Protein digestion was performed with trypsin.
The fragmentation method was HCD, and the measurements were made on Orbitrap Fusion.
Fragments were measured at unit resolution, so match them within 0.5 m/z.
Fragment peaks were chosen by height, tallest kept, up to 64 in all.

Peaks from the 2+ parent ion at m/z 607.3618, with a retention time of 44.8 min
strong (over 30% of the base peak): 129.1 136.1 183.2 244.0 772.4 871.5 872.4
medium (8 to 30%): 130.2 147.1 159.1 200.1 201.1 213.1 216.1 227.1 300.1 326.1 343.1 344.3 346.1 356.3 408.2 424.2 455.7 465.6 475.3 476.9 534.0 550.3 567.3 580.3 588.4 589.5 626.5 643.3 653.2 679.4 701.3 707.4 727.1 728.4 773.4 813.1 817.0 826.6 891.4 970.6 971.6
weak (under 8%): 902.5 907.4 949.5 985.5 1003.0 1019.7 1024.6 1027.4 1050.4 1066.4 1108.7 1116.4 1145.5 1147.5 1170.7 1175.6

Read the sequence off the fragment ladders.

Precursor (2+) at m/z 607.3618: neutral mass 1212.709 Da.

y series | from C-terminus | start H2O + H+ (19.018):
y1 147.1: +128.1 = K/Q
y3 346.1: +199.0 = a mass that would fit A + K/Q
y4 475.3: +129.2 = E
y5 588.4: +113.1 = L/I
y6 701.3: +112.9 = L/I
y7 772.4: +71.1 = A
y8 871.5: +99.1 = V
y9 970.6: +99.1 = V
Last y ion to whole peptide (MH+): 243.1 = a mass that would fit D + K/Q, or E + N, or G + W, or R + S

The b ladder begins at 1.007 (a proton) and is read from the N-terminus:
b2 244.0: +243.0 = a mass that would fit D + K/Q, or E + N, or G + W, or R + S
b3 343.1: +99.1 = V

What the steps support is <gap 243.0>VVALLE<gap 199.0>(K/Q); they leave the rest open. L = Leu or Ile.

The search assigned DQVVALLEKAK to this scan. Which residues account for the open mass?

DQ accounts for the 243.0 gap (calc. 243.086).
KA accounts for the 199.0 gap (calc. 199.132).
The whole peptide comes to 1212.708 Da, against 1212.709 measured.

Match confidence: almost certain
Explained peaks: 147.1 is y1, 346.1 is y3, 475.3 is y4, 588.4 is y5, 701.3 is y6, 772.4 is y7, 871.5 is y8, 970.6 is y9, 244.0 is b2, 343.1 is b3, 129.1 is y1-18, 200.1 is y2-18, 201.1 is y2-17, 476.9 is y9-18(2+), 227.1 is b2-17, 326.1 is b3-17, 424.2 is b4-18, 1050.4 is b10-17, 216.1 is a2, 773.4 is y7 M+1